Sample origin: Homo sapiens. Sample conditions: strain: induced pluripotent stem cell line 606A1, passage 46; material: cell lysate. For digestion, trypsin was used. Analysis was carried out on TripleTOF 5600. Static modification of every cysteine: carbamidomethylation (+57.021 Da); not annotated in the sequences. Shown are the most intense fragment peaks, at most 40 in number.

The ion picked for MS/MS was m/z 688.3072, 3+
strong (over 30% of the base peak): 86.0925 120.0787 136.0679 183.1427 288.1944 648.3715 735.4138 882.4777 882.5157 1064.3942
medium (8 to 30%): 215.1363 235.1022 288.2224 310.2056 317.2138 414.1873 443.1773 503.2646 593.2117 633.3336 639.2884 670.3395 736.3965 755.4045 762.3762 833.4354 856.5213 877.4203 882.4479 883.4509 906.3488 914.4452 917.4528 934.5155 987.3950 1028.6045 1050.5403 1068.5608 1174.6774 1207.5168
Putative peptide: FDSNEEDSASVFSPSFGLK (probable, 90%)
Mods: none
Calculated monoisotopic mass: 2061.9167 Da
Bonds covered: 7 of 18
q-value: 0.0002
Protein match: DNA topoisomerase 2-beta (TOP2B, Q02880)
Species: Homo sapiens
Order not fixed by the main ion series: D2-E5, E6-A9, S10-V11, P14-F16, G17-K19
Explained peaks:
| m/z | ion |
|---|---|
| 317.21 | y3 +GLK |
| 648.37 | y6 +PSF |
| 735.41 | y7 +S |
| 882.48 | y8 +F |
| 1068.56 | y10 +SV |
| 639.29 | y18^3 |
| 593.21 | b5 |
| 1050.54 | y10-H2O |
| 1064.39 | b10-H2O |
| 235.10 | a2 |
| 120.08 | immonium F |